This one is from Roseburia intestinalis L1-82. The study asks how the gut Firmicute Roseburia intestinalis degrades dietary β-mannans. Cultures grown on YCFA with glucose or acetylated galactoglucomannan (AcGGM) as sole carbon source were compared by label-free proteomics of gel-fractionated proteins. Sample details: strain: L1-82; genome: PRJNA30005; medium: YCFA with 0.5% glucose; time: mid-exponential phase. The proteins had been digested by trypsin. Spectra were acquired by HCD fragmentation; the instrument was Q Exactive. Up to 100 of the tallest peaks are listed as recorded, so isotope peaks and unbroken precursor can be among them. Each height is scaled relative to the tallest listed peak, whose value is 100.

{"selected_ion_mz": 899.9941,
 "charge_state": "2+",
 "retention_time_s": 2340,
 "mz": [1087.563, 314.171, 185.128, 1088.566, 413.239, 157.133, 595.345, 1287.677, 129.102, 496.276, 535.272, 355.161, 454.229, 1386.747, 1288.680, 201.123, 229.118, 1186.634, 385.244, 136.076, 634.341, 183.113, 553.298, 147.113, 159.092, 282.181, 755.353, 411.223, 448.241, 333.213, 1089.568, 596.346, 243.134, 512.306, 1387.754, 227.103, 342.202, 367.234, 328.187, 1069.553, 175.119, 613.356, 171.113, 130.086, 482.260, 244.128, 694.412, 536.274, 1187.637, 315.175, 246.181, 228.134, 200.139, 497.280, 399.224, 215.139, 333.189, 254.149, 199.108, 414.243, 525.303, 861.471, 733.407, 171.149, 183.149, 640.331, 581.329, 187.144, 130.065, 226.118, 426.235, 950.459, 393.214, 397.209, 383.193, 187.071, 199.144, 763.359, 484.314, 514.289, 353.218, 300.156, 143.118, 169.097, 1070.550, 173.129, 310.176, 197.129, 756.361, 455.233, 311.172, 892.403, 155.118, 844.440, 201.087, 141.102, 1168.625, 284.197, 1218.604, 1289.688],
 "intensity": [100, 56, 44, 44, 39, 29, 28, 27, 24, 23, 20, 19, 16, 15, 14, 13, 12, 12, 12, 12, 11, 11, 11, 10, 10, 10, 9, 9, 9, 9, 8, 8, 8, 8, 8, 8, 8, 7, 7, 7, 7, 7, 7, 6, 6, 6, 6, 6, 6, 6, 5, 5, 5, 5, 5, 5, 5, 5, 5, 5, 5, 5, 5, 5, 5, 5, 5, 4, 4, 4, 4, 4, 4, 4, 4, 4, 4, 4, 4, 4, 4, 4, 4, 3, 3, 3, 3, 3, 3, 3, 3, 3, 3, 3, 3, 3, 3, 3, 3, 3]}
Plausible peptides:
1. AIEVVTVPEQVVSN[+0.9840]SVK, 0.99
Modified residues: deamidation on N14
Molecular formula: C79H135N19O28
Theoretical neutral mass: 1797.9724 Da
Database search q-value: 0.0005
Taxon: Roseburia intestinalis
Residues whose order the peaks leave open: A1-I2, P8-E9
Marked peaks: 1087.563: y10, 314.171: b3, 185.128: b2, 1088.566: y10 isotope, 413.239: b4, 157.133: a2, 595.345: b6-H2O, 1287.677: y12, 129.102: y1-H2O, 535.272: y5, 355.161: int(PEQ), 454.229: int(VPEQ), 1386.747: y13, 1288.680: y12 isotope, 201.123: int(VT), 229.118: int(EV), 1186.634: y11, 385.244: a4, 634.341: y6, 183.113: int(VT-H2O), 553.298: int(PEQVV), 147.113: y1, 448.241: y4, 333.213: y3, 1089.568: y10 2nd isotope, 596.346: b6-H2O isotope, 243.134: int(IE), 512.306: b5, 1387.754: y13 isotope, 227.103: int(PE), 342.202: int(IEV), 328.187: int(EVV), 1069.553: y10-H2O, 613.356: b6, 130.086: y1-NH3, 694.412: b7-H2O, 536.274: y5 isotope, 1187.637: y11 isotope, 315.175: b3 isotope, 246.181: y2, 228.134: int(QV), 200.139: int(QV-CO), 215.139: int(IE-CO), 199.108: int(PE-CO), 414.243: b4 isotope, 861.471: y8, 733.407: y7, 171.149: int(VV-CO), 640.331: int(PEQVVS), 199.144: int(VV), 484.314: a5, 1070.550: y10-H2O isotope, 173.129: int(VT-CO), 310.176: int(EVV-H2O), 197.129: int(VP), 455.233: int(VPEQ) isotope, 844.440: y8-NH3, 1168.625: y11-H2O, 1289.688: y12 2nd isotope